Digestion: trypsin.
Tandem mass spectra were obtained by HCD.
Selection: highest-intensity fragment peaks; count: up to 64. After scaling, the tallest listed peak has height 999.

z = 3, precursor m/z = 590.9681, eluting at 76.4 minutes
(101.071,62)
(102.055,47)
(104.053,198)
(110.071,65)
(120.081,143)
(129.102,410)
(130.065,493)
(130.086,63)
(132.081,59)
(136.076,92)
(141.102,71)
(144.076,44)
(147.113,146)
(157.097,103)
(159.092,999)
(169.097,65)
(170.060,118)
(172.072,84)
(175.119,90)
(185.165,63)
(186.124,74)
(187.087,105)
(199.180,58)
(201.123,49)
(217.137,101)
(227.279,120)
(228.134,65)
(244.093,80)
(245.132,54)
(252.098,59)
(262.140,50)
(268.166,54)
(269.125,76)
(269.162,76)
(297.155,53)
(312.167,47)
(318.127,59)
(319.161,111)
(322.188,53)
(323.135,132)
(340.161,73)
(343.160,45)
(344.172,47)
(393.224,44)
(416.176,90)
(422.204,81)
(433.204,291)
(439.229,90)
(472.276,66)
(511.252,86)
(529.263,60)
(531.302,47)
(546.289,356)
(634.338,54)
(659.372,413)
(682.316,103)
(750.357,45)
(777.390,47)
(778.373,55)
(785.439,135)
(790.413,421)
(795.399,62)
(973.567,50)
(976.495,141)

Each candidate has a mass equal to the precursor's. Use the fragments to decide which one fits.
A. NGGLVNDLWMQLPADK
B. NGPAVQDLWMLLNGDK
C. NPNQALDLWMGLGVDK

Pick B, NGPAVQDLWMLLNGDK.

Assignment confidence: secure
Peak identities:
* 147.113 = y1
* 262.140 = y2
* 319.161 = y3
* 433.204 = y4
* 546.289 = y5
* 659.372 = y6
* 790.413 = y7
* 976.495 = y8
* 172.072 = b2
* 269.125 = b3
* 340.161 = b4
* 439.229 = b5
* 682.316 = b7
* 795.399 = b8
* 129.102 = y1-H2O
* 130.086 = y1-NH3
* 416.176 = y4-NH3
* 529.263 = y5-NH3
* 252.098 = b3-NH3
* 323.135 = b4-NH3
* 422.204 = b5-NH3
* 777.390 = b8-H2O
* 778.373 = b8-NH3
* 144.076 = a2
* 312.167 = a4
* 141.102 = internal-PA-CO
* 169.097 = internal-PA
* 217.137 = internal-ML-CO
* 228.134 = internal-VQ
* 244.093 = internal-QD
* 245.132 = internal-ML
* 268.166 = internal-PAV
* 318.127 = internal-WM
* 343.160 = internal-VQD
* 511.252 = internal-PAVQD
* 101.071 = immonium Q
* 104.053 = immonium M
* 159.092 = immonium W